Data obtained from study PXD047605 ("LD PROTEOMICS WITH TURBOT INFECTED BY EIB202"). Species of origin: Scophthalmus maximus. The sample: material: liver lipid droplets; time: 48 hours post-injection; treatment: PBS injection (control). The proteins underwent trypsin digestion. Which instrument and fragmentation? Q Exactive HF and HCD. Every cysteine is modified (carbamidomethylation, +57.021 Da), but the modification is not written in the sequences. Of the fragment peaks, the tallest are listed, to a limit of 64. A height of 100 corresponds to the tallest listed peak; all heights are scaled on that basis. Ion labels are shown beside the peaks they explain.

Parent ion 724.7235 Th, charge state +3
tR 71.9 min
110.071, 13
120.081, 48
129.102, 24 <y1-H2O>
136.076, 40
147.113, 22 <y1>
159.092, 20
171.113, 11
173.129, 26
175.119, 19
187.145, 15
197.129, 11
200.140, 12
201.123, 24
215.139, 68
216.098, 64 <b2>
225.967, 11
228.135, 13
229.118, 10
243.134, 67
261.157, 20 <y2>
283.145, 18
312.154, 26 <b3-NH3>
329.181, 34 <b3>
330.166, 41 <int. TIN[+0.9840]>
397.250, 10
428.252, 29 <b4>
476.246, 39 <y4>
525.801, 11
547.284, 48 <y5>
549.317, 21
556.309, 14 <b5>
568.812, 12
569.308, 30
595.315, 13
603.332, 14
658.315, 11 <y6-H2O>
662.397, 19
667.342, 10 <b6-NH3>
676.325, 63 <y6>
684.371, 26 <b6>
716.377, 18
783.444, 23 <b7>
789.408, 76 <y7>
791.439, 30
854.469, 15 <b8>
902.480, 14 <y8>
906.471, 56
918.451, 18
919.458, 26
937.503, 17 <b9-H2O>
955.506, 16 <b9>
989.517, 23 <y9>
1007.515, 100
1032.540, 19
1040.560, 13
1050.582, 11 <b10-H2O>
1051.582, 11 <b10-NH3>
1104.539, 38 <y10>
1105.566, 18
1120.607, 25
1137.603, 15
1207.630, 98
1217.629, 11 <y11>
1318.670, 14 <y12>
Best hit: SQLVQQVATIN[+0.9840]SLLEASQNK (99%)
PTMs: deamidation on N11
Share of listed intensity explained: 43%
Backbone bonds with an ion: 17 of 19
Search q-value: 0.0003
Precursor neutral mass: 2171.149 Da
Stretches of unproven order: S1-Q2, S17-Q18